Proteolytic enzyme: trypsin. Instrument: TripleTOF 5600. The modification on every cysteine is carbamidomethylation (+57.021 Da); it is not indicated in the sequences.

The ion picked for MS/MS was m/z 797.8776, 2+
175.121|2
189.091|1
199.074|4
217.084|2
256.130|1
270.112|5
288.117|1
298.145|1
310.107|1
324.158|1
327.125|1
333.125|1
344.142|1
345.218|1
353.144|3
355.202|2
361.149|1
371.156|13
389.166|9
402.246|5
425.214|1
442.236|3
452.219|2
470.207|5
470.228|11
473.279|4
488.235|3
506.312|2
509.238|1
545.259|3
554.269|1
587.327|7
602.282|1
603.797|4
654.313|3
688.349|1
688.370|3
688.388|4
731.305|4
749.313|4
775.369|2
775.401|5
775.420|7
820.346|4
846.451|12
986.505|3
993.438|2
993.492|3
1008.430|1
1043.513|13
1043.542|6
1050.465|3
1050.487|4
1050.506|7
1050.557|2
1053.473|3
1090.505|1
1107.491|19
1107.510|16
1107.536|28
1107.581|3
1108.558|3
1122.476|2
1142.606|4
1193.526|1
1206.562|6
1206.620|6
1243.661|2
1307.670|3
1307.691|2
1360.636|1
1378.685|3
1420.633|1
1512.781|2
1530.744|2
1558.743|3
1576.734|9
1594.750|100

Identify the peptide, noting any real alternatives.
DTATVGGM[+15.9949]ASTNAGGLR - confident, 99%

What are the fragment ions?
y1: 175.121
b2-H2O: 199.074
b2: 217.084
b3-H2O: 270.112
b3: 288.117
internal GGM[+15.9949]A: 333.125
y3: 345.218
b4-H2O: 371.156
b4: 389.166
y4: 402.246
b5-H2O: 470.228
y5: 473.279
b5: 488.235
b6: 545.259
y12²⁺: 554.269
y6: 587.327
b7: 602.282
y13²⁺: 603.797
y14²⁺: 654.313
y7: 688.370
b8-H2O: 731.305
b8: 749.313
y8: 775.401
b9: 820.346
y9: 846.451
y11-CH4SO: 986.505
y10: 993.492
b11: 1008.430
y11: 1050.506
y12-NH3: 1090.505
y12: 1107.510
b12: 1122.476
b13: 1193.526
y15: 1378.685
b16: 1420.633
precursor: 1594.750

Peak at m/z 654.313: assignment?
m/z 654.313 is assigned as y14²⁺, that is, the last 14 residues (TVGGMASTNAGGLR), charge 2+.

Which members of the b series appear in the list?
b2, b3, b4, b5, b6, b7, b8, b9, b11, b12, b13 and b16.